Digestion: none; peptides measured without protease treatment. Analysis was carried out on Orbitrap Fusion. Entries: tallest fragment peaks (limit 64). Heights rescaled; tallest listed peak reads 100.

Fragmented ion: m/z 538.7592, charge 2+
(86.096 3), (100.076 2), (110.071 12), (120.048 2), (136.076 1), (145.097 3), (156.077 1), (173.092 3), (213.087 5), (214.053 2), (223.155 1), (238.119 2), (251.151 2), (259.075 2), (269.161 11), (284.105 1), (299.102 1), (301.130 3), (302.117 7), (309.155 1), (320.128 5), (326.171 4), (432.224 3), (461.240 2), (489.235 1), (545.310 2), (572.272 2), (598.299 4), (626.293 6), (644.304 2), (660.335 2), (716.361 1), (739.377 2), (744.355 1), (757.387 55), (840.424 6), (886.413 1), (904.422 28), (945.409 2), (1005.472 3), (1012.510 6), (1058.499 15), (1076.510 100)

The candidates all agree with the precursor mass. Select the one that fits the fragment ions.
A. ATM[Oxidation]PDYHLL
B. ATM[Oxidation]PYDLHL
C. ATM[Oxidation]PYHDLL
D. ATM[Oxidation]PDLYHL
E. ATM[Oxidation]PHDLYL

D.

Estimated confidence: near certain, 99%
Fragment ions:
| m/z | ion |
|---|---|
| 86.10 | imm(L/I) |
| 110.07 | imm(H) |
| 136.08 | imm(Y) |
| 145.10 | a2+ |
| 173.09 | b2+ |
| 213.09 | int(PD) |
| 251.15 | y2-H2O+ |
| 269.16 | y2+ |
| 301.13 | int(YH) |
| 302.12 | b3-H2O+ |
| 320.13 | b3+ |
| 326.17 | int(PDL) |
| 432.22 | y3+ |
| 489.24 | int(PDLY) |
| 545.31 | y4+ |
| 626.29 | int(PDLYH) |
| 660.34 | y5+ |
| 739.38 | y6-H2O+ |
| 744.36 | b7-CH4SO+ |
| 757.39 | y6+ |
| 840.42 | y7-CH4SO+ |
| 886.41 | y7-H2O+ |
| 904.42 | y7+ |
| 945.41 | b8+ |
| 1005.47 | y8+ |
| 1076.51 | precursor+ |